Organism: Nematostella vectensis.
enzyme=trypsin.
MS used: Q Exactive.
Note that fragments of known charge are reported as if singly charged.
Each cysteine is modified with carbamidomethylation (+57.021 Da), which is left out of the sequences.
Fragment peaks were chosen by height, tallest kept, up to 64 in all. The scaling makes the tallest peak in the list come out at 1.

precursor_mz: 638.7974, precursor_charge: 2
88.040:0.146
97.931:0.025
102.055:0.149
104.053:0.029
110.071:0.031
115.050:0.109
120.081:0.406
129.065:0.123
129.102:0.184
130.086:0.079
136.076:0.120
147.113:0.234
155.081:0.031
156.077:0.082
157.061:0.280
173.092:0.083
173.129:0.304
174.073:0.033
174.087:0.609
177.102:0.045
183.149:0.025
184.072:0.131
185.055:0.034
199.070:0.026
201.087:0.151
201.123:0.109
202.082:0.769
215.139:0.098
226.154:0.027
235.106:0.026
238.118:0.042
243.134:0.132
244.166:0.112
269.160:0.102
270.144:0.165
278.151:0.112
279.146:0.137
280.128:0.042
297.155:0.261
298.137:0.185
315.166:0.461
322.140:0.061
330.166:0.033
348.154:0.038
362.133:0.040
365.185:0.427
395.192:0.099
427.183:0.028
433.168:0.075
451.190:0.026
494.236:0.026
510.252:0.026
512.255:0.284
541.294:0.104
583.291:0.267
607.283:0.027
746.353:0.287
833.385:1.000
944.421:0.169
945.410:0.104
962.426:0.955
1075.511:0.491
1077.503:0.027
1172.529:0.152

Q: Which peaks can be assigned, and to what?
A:
mz,ion
147.113,y1
278.151,y2
365.185,y3
512.255,y4
583.291,y5
746.353,y6
833.385,y7
962.426,y8
1075.511,y9
202.082,b2
315.166,b3
129.102,y1-H2O
130.086,y1-NH3
944.421,y8-H2O
945.410,y8-NH3
184.072,b2-H2O
185.055,b2-NH3
297.155,b3-H2O
298.137,b3-NH3
427.183,b4-NH3
174.087,a2
173.129,int. SL-CO
201.123,int. SL
215.139,int. LE-CO
235.106,int. YA
243.134,int. LE
322.140,int. SYA
330.166,int. SLE
102.055,imm E
104.053,imm M
120.081,imm F
136.076,imm Y

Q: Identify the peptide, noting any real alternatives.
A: NSLESYAFSMK
Confidence: 99%

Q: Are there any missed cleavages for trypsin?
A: Zero.

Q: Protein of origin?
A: Heat shock protein 70 (NEMVEDRAFT_v1g195315, A7T144), residues 541 to 551.

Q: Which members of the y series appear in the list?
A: y1, y2, y3, y4, y5, y6, y7, y8 and y9.

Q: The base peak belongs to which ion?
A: m/z 833.385 is due to y7, that is, the last 7 residues (SYAFSMK), charge 1+.